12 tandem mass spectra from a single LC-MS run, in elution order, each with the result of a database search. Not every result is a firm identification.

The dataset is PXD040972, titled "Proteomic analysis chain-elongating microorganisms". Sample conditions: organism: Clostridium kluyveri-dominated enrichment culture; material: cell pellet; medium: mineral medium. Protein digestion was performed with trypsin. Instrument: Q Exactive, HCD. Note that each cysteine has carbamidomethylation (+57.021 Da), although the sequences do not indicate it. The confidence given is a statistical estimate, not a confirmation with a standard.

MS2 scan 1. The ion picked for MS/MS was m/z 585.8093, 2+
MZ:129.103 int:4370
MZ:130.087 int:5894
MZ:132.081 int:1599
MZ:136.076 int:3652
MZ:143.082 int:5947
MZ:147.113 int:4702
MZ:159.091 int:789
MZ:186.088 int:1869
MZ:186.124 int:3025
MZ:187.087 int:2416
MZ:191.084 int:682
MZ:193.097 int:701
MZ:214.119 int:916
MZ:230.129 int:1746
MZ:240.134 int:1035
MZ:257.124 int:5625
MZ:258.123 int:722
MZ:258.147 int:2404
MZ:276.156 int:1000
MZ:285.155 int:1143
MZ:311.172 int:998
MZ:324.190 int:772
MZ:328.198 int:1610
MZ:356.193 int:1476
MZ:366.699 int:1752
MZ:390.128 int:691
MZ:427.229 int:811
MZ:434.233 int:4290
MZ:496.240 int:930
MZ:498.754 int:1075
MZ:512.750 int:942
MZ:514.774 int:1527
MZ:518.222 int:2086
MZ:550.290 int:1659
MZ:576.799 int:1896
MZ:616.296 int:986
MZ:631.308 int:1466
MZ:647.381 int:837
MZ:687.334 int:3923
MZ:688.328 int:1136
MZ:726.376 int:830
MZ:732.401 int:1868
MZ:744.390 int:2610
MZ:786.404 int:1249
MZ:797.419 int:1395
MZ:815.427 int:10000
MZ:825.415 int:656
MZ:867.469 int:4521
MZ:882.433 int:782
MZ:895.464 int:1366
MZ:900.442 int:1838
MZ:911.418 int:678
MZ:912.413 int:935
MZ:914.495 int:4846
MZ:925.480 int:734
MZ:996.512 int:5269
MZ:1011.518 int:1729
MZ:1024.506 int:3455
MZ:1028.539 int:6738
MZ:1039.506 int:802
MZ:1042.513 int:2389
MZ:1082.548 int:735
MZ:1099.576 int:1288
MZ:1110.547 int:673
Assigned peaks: no assignments
Assignment: unknown

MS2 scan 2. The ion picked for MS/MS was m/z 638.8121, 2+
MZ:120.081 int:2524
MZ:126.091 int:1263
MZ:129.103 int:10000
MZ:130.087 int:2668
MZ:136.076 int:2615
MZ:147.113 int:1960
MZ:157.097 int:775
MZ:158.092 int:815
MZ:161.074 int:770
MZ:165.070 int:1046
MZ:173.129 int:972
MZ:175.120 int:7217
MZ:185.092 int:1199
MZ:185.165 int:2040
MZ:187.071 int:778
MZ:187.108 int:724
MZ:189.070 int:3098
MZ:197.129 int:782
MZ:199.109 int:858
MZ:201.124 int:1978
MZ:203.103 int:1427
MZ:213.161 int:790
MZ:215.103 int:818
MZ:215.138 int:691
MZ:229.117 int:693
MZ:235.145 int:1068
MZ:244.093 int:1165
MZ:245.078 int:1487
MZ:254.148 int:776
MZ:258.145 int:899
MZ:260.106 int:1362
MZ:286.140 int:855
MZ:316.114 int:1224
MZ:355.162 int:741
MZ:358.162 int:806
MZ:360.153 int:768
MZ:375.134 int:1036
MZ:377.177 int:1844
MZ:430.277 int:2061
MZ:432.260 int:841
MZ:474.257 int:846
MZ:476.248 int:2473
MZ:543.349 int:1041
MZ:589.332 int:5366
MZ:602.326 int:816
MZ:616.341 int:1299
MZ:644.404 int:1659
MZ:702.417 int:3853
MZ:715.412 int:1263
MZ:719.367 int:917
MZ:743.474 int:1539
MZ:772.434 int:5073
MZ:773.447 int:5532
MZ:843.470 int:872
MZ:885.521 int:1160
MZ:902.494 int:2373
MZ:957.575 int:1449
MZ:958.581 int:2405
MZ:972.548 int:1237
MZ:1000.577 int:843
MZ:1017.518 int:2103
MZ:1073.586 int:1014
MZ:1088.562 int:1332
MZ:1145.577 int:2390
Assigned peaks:
* 175.12 = y1 +R
* 377.18 = y3 +SD
* 476.25 = y4 +V
* 589.33 = y5 +L
* 702.42 = y6 +I
* 773.45 = y7 +A
* 902.49 = y8 +E
* 1017.52 = y9 +D
* 1088.56 = y10 +A
* 1145.58 = y11 +G
* 189.07 = b2 +MG
* 260.11 = b3 +A
* 375.13 = b4 +D
* 158.09 = y1-NH3
* 360.15 = y3-NH3
* 161.07 = a2
* 244.09 = GAD internal
* 316.11 = ADE internal
Assignment: MGADEAILVSDR
P(correct): 99%

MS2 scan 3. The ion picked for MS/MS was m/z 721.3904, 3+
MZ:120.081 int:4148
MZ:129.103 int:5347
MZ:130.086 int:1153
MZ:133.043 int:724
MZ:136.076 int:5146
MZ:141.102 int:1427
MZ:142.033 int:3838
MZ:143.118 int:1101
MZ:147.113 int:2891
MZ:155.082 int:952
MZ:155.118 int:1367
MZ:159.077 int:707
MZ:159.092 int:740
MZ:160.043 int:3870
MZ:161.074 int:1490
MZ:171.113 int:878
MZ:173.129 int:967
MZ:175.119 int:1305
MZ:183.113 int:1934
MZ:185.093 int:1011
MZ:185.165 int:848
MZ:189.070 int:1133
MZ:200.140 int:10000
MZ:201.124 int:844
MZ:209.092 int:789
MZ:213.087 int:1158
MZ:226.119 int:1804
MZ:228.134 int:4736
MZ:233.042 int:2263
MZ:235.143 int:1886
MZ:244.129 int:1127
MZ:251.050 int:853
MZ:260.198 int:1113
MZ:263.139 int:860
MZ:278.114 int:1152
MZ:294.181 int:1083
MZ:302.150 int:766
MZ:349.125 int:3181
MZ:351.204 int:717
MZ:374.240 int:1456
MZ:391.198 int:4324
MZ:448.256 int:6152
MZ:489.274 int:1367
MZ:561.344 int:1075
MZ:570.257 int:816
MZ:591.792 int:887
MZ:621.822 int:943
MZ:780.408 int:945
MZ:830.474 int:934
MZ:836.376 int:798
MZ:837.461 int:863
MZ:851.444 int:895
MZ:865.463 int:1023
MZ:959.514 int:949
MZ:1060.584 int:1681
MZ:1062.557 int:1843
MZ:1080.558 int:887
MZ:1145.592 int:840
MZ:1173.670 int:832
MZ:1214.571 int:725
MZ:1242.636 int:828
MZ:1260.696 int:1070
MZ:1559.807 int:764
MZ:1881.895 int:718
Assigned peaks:
* 147.11 = y1 +K
* 260.20 = y2 +L
* 374.24 = y3 +N
* 489.27 = y4 +N(deam)
* 1060.58 = y9
* 1173.67 = y10 +I
* 1260.70 = y11 +S
* 1559.81 = y15
* 780.41 = y15 2+
* 228.13 = b2 +NI
* 391.20 = b3 +Y
* 837.46 = b16 2+
* 129.10 = y1-H2O
* 130.09 = y1-NH3
* 959.51 = y18-NH3 2+
* 200.14 = a2
* 136.08 = Y immonium
Assignment: NIYVIGGNASISQSIRN(deam)NLK
P(correct): 90%
Other possibilities: NIYVIGGNASISQSIRNN(deam)LK (prob. 5%)

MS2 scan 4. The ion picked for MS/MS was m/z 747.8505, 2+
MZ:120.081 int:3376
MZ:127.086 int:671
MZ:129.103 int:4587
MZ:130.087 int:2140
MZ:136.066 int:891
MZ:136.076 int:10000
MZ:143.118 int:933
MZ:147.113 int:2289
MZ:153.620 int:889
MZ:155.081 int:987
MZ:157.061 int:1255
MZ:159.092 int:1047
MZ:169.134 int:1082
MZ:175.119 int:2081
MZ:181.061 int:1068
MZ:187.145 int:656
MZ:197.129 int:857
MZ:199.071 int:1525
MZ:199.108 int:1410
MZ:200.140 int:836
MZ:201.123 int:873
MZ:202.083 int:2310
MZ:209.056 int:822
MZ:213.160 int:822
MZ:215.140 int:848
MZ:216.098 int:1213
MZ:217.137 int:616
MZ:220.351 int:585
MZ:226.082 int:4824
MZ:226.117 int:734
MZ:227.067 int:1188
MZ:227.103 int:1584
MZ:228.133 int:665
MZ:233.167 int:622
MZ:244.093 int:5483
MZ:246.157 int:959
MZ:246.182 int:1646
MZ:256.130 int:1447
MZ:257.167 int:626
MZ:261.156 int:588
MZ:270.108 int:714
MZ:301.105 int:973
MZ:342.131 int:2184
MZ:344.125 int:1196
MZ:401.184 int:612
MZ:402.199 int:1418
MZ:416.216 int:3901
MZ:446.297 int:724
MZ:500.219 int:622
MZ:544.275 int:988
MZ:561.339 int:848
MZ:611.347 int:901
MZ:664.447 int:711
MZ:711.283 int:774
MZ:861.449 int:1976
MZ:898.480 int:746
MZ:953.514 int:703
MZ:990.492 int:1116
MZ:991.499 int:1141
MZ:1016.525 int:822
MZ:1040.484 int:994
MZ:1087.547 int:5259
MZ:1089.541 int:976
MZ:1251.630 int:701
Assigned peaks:
* 147.11 = y1 +K
* 246.18 = y2 +V
* 446.30 = y4 +SI
* 861.45 = y7 +DWN
* 990.49 = y8 +E
* 1087.55 = y9 +P
* 544.28 = y9 2+
* 244.09 = b2 +EN
* 129.10 = y1-H2O
* 130.09 = y1-NH3
* 226.08 = b2-H2O
* 227.07 = b2-NH3
* 216.10 = a2
* 199.11 = PE-CO internal
* 201.12 = SI internal
* 202.08 = NS internal
* 213.16 = IV internal
* 227.10 = PE internal
* 342.13 = PED internal
* 136.08 = Y immonium
* 159.09 = W immonium
* 991.50 = y8 isotope
Assignment: ENYPEDWNSIVK via the M+1 peak
P(correct): 99%

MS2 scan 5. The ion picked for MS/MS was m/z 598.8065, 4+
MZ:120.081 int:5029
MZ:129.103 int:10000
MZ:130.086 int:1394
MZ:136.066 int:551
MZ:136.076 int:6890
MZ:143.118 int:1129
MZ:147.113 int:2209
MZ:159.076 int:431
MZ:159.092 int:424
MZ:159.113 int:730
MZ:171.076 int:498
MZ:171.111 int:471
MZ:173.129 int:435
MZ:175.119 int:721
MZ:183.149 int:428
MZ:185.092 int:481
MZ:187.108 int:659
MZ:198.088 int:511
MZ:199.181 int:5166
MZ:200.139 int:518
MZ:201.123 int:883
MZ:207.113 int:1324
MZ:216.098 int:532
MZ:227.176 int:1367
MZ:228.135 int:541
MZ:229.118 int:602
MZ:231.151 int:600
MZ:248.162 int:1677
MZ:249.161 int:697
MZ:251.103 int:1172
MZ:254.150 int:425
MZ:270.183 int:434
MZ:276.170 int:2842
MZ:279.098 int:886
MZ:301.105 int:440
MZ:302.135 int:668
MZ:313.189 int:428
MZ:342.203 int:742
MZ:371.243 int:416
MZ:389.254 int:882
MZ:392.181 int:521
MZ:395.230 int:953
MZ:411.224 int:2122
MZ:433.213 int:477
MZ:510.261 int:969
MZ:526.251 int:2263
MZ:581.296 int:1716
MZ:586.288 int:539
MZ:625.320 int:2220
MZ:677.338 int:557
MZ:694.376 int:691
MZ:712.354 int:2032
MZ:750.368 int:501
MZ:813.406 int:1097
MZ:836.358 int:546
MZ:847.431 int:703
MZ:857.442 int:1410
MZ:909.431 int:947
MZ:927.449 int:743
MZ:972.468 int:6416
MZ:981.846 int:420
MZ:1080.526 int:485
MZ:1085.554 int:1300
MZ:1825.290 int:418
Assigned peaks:
* 147.11 = y1 +K
* 248.16 = y2 +T
* 411.22 = y3 +Y
* 526.25 = y4 +D
* 625.32 = y5 +V
* 712.35 = y6 +S
* 813.41 = y7 +T
* 927.45 = y8 +N
* 276.17 = b2 +FK
* 389.25 = b3 +I
* 129.10 = y1-H2O
* 130.09 = y1-NH3
* 909.43 = y8-H2O
* 1080.53 = y10-NH3
* 371.24 = b3-H2O
* 302.14 = SVD internal
* 120.08 = F immonium
* 136.08 = Y immonium
Assignment: FKINDKN(deam)LSAYGLNTSVDYTK
P(correct): 50%
Other possibilities: FKIN(deam)DKNLSAYGLNTSVDYTK (prob. 30%); FKINDKNLSAYGLNTSVDYTK via the M+1 peak (prob. 5%)

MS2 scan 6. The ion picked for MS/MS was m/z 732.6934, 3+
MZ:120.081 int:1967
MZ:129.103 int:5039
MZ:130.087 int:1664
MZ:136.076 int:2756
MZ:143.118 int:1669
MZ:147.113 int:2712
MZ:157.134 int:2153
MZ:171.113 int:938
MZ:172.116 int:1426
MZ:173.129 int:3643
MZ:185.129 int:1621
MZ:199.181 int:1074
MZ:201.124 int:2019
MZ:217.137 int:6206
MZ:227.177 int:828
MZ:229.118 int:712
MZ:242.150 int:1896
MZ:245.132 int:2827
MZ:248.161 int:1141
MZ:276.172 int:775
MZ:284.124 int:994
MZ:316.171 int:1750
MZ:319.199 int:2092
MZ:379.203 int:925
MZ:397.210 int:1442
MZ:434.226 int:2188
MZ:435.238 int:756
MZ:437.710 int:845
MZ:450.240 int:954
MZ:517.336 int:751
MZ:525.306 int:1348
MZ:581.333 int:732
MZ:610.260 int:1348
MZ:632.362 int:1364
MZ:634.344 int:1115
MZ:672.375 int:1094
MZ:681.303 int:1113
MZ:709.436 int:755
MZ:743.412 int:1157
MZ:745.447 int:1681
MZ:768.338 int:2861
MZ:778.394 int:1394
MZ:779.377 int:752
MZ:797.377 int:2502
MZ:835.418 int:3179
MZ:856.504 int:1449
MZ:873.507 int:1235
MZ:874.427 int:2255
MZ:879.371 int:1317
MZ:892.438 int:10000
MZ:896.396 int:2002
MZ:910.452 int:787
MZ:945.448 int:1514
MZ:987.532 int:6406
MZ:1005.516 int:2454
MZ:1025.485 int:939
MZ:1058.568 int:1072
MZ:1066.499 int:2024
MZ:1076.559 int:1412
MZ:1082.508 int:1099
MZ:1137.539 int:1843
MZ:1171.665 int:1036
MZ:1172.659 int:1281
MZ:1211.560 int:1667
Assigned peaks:
* 147.11 = y1 +K
* 379.20 = y3 +TM
* 450.24 = y4 +A
* 610.26 = y5 +C
* 681.30 = y6 +A
* 768.34 = y7 +S
* 896.40 = y8 +Q
* 1066.50 = y10 +GI
* 1137.54 = y11 +A
* 201.12 = b2 +TV
* 945.45 = b9
* 129.10 = y1-H2O
* 130.09 = y1-NH3
* 879.37 = y8-NH3
* 173.13 = a2
* 242.15 = IAG internal
Assignment: TVGTQMQQAIAGIQSACATMK via the M+1 peak
P(correct): 99%

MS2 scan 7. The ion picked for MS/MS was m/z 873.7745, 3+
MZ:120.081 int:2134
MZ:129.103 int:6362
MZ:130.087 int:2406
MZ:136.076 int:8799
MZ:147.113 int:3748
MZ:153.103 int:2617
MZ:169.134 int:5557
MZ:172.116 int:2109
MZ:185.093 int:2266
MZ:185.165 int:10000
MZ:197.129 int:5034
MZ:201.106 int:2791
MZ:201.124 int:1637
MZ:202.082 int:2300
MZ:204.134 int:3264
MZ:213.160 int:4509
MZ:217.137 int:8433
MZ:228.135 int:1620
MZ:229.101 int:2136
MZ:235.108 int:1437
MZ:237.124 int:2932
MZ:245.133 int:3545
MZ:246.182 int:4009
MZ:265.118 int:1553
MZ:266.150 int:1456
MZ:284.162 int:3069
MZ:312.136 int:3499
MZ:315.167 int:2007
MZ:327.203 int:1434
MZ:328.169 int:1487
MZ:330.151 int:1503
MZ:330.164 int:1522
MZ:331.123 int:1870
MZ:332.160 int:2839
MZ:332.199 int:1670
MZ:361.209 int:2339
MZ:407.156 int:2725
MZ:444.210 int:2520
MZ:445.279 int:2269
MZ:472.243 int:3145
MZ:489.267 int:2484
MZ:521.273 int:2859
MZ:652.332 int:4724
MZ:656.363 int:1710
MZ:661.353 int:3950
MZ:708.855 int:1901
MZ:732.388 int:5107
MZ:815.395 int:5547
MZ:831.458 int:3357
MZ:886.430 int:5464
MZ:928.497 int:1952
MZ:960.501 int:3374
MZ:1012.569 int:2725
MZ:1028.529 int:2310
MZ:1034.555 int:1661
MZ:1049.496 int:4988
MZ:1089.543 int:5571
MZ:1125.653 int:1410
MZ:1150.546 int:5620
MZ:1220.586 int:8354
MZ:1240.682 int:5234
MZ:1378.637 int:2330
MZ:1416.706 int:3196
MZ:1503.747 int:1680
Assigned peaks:
* 147.11 = y1 +K
* 246.18 = y2 +V
* 361.21 = y3 +D
* 489.27 = y4 +Q
* 652.33 = y5 +Y
* 815.40 = y6 +Y
* 886.43 = y7 +A
* 1049.50 = y8 +Y
* 1150.55 = y9 +T
* 1378.64 = y11 +PM
* 213.16 = b2 +VL
* 327.20 = b3 +N
* 656.36 = b6 +SEL
* 1012.57 = b9 +IKD
* 1125.65 = b10 +I
* 1240.68 = b11 +D
* 129.10 = y1-H2O
* 130.09 = y1-NH3
* 472.24 = y4-NH3
* 185.17 = a2
* 201.11 = PM-CO internal
* 202.08 = NS internal
* 228.14 = LN internal
* 229.10 = PM internal
* 235.11 = YA internal
* 237.12 = TY-CO internal
* 265.12 = TY internal
* 312.14 = PMT-H2O internal
* 315.17 = LNS internal
* 330.15 = PMT internal
* 330.16 = SEL internal
* 331.12 = NSE internal
* 407.16 = YQD internal
* 444.21 = LNSE internal
* 136.08 = Y immonium
Assignment: VLNSELIKDIDPMTYAYYQDVK via the M+1 peak
P(correct): 99%

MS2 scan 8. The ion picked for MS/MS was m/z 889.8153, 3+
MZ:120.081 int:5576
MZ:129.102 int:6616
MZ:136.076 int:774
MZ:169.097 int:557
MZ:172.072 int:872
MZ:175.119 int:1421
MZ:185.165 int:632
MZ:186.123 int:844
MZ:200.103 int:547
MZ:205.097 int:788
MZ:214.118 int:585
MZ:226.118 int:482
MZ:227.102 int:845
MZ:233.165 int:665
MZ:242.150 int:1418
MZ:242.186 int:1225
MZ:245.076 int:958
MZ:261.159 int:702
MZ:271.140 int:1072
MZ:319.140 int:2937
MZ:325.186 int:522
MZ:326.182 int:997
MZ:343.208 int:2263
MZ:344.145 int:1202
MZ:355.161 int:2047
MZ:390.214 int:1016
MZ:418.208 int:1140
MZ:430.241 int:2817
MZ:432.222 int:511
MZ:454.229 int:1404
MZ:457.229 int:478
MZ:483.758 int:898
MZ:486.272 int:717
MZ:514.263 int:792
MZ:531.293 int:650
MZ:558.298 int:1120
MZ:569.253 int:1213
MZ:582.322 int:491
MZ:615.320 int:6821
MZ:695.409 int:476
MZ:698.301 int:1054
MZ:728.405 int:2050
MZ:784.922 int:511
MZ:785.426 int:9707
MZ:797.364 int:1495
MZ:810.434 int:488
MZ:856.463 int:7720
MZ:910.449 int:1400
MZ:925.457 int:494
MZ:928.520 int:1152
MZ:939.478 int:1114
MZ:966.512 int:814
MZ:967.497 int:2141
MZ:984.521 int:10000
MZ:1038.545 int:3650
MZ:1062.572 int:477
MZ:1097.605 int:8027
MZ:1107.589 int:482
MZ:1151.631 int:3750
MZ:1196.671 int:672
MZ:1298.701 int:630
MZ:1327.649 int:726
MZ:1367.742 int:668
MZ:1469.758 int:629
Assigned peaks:
* 175.12 = y1 +R
* 242.19 = b2 +IK
* 695.41 = b6
* 810.43 = b7 +D
* 939.48 = b8 +E
* 1038.55 = b9 +V
* 1151.63 = b10 +I
* 1298.70 = b11 +F
* 1469.76 = b13 +GN
* 784.92 = b14 2+ +V
* 214.12 = GVG internal
* 271.14 = GNV internal
* 319.14 = FGN internal
* 344.15 = VDE internal
* 355.16 = PEQ internal
* 418.21 = FGNV internal
* 432.22 = IFGN internal
* 454.23 = PEQV internal
* 457.23 = DEVI internal
* 569.25 = PEQVD internal
* 698.30 = PEQVDE internal
* 120.08 = F immonium
Assignment: IKPEQVDEVIFGNVIQAGVGQSLAR
P(correct): 90%

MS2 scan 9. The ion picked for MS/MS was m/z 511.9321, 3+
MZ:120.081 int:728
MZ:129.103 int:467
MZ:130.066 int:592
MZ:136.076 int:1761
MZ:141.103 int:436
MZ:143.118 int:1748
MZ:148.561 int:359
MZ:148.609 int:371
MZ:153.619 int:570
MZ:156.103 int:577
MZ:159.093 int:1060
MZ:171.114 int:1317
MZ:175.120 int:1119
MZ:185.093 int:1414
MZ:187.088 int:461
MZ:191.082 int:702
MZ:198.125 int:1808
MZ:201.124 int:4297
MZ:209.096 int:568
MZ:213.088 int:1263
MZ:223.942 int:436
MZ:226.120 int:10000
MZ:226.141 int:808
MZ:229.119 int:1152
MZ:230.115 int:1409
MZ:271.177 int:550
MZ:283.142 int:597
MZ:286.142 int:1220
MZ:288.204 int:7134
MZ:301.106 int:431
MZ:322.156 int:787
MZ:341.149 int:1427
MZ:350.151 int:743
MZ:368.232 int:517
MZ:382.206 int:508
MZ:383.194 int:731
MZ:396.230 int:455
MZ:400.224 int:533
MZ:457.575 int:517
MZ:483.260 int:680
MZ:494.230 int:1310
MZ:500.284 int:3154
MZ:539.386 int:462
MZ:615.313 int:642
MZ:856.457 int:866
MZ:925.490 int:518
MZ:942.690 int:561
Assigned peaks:
* 175.12 = y1 +R
* 288.20 = y2 +L
* 500.28 = y4 +PD
* 615.31 = y5 +D
* 400.22 = y7 2+ +AL
* 856.46 = y8 +G
* 229.12 = b2 +DI
* 271.18 = y2-NH3
* 483.26 = y4-NH3
* 201.12 = a2
* 136.08 = Y immonium
* 159.09 = W immonium
Assignment: DIYWVGALDPDLR via the M+1 peak
P(correct): 99%

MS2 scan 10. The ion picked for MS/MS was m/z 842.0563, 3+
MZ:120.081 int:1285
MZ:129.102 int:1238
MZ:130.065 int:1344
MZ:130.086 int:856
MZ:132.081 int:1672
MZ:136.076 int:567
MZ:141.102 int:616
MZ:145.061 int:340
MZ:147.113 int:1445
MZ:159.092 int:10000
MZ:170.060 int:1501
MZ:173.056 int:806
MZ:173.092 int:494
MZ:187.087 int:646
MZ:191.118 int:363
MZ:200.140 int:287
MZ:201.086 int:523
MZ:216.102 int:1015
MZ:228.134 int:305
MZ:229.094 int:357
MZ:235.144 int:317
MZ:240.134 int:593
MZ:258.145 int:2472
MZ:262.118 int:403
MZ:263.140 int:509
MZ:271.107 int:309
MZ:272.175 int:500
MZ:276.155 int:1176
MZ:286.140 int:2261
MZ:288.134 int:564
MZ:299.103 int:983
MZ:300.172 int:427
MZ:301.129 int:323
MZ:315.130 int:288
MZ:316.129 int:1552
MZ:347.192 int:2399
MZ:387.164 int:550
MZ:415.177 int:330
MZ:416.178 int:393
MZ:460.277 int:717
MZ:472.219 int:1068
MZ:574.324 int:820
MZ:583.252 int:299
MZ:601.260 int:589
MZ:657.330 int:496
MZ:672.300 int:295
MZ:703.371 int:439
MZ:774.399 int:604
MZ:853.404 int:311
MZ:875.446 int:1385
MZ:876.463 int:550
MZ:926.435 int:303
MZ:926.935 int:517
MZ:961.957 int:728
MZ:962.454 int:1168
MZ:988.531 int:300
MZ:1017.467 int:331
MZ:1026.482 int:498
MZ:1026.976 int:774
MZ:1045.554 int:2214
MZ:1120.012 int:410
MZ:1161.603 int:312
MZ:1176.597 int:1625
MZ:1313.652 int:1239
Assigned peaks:
* 147.11 = y1 +K
* 276.16 = y2 +E
* 347.19 = y3 +A
* 460.28 = y4 +I
* 574.32 = y5 +N
* 774.40 = y7 +AE
* 875.45 = y8 +T
* 988.53 = y9 +I
* 1045.55 = y10 +G
* 1176.60 = y11 +M
* 1313.65 = y12 +H
* 657.33 = y12 2+
* 853.40 = y15 2+ +N(deam)NY
* 926.94 = y16 2+ +F
* 962.45 = y17 2+ +A
* 1026.98 = y18 2+ +E
* 1120.01 = y19 2+ +W
* 173.06 = b2 +DG
* 286.14 = b3 +L
* 472.22 = b4 +W
* 601.26 = b5 +E
* 672.30 = b6 +A
* 129.10 = y1-H2O
* 130.09 = y1-NH3
* 583.25 = b5-H2O
* 145.06 = a2
* 258.15 = a3
* 173.09 = TA internal
* 200.14 = NI-CO internal
* 201.09 = EA internal
* 228.13 = NI internal
* 272.18 = LW-CO internal
* 288.13 = WE-CO internal
* 300.17 = LW internal
* 301.13 = YH internal
* 315.13 = AEN internal
* 316.13 = WE internal
* 387.16 = WEA internal
* 416.18 = TAEN internal
* 120.08 = F immonium
* 136.08 = Y immonium
* 159.09 = W immonium
Assignment: DGLWEAFN(deam)NYHMGITAENIAEK
P(correct): 50%
Other possibilities: DGLWEAFNN(deam)YHMGITAENIAEK (prob. 40%); DGLWEAFNNYHMGITAENIAEK via the M+1 peak (prob. 5%)

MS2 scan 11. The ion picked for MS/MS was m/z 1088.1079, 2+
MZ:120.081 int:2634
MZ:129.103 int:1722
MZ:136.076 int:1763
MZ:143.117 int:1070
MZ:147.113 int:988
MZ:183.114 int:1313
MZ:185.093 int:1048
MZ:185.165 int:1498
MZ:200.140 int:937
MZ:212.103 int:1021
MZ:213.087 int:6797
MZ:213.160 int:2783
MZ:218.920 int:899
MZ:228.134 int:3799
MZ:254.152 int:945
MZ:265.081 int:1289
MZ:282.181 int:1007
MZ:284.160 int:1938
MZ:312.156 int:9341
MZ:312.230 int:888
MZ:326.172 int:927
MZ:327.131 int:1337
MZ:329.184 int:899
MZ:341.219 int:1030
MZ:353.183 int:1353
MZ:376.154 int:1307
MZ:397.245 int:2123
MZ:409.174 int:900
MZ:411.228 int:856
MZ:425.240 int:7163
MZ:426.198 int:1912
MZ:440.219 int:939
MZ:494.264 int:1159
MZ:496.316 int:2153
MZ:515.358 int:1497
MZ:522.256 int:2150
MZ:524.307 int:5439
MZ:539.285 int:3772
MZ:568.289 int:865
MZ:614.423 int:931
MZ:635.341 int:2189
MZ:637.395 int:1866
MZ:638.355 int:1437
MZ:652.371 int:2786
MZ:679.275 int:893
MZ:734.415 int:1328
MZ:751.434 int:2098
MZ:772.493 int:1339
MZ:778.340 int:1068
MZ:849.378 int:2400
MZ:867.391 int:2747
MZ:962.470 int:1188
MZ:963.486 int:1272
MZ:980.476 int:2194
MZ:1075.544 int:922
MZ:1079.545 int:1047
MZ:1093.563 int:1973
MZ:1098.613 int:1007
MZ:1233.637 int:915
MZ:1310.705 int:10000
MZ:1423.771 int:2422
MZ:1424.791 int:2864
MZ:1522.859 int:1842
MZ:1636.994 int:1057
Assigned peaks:
* 147.11 = y1 +K
* 515.36 = y5
* 614.42 = y6 +V
* 772.49 = y8 +GT
* 1098.61 = y10 +YY
* 1310.71 = y12 +PD
* 1423.77 = y13 +I
* 1522.86 = y14 +V
* 228.13 = b2 +LN
* 440.22 = b4 +PD
* 539.29 = b5 +V
* 652.37 = b6 +L
* 751.43 = b7 +V
* 129.10 = y1-H2O
* 522.26 = b5-NH3
* 635.34 = b6-NH3
* 734.42 = b7-NH3
* 200.14 = a2
* 312.16 = PDV internal
* 312.23 = VLV internal
* 326.17 = IPD internal
* 327.13 = NPD internal
* 329.18 = GTVA internal
* 376.15 = PDY internal
* 425.24 = PDVL internal
* 426.20 = NPDV internal
* 524.31 = PDVLV internal
* 637.40 = PDVLVI internal
* 136.08 = Y immonium
Assignment: LNPDVLVIPDYYGTVALIAK via the M+1 peak
P(correct): 99%

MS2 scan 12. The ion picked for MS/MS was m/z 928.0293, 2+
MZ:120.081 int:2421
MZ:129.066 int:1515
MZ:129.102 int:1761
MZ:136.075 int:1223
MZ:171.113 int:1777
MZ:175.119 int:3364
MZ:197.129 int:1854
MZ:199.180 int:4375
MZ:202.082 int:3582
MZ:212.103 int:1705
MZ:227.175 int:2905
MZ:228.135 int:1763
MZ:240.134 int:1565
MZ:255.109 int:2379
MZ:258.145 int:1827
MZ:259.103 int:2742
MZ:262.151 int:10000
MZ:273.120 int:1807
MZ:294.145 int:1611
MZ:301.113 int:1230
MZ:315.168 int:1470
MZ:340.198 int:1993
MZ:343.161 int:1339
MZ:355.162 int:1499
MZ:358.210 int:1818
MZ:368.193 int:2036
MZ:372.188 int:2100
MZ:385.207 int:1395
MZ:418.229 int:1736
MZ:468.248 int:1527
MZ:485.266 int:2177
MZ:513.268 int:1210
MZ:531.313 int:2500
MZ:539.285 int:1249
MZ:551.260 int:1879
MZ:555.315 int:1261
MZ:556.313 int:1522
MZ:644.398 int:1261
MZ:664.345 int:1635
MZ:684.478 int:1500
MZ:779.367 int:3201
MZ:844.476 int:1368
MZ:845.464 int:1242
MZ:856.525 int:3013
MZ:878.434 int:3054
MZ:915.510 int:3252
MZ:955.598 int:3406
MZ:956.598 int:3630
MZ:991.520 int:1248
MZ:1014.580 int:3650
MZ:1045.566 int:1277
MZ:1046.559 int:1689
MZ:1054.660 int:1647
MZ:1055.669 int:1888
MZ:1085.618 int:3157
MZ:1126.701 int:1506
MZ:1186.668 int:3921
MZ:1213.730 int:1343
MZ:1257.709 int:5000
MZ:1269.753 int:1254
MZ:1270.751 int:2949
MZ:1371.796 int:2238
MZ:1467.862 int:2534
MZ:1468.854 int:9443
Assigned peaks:
* 175.12 = y1 +R
* 684.48 = y6
* 856.53 = y8 +GD
* 955.60 = y9 +V
* 1054.66 = y10 +V
* 1269.75 = y13 +GSA
* 1467.86 = y15 +PT
* 129.07 = b2 +GA
* 273.12 = b4 +GS
* 255.11 = b4-H2O
* 368.19 = b5-H2O
* 956.60 = y9 isotope
* 1055.67 = y10 isotope
* 1270.75 = y13 isotope
* 1468.85 = y15 isotope
Assignment: GAGSLPTGSAVVGDIVAILR via the M+2 peak
P(correct): 90%